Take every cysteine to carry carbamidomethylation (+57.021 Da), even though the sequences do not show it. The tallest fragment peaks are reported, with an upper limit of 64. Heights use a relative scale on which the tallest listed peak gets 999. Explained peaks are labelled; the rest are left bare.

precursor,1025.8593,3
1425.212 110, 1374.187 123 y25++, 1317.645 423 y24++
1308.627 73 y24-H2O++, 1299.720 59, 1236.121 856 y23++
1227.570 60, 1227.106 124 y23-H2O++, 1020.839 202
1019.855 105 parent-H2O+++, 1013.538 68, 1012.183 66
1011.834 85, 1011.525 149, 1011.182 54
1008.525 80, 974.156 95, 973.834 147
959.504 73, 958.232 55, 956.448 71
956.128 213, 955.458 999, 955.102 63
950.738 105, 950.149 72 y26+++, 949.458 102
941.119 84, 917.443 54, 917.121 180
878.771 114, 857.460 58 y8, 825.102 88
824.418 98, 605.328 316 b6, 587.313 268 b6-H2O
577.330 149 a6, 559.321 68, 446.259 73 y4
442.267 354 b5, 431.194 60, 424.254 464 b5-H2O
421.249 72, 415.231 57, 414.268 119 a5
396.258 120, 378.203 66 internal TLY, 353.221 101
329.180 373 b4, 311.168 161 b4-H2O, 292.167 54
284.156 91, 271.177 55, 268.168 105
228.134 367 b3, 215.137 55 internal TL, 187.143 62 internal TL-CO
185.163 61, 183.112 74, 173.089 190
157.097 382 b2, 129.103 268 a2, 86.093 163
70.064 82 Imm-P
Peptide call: GVATLYPETIHIVTLADTGVEKPADLEGK and a calcium ion in place of two protons (+37.947 Da), position not fixed by the fragments (40%)
Observed mass: 3074.556 Da

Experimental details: Sampled organism(s): Haloferax mediterranei ATCC 33500. Sample details: strain: R-4 (ATCC 33500); material: membrane fraction (detergent micelles); genotype: wild type; treatment: anaerobic with 50 mM nitrate (denitrifying); time: 6 days anaerobic incubation; medium: 20% salt water with 0.5% yeast extract; extract: Triton X-100 solubilised membrane proteins; method: reversed-phase peptide LC, positive ESI QTOF, Auto MS/MS. Protease used: trypsin. Fragment ions were generated by CID.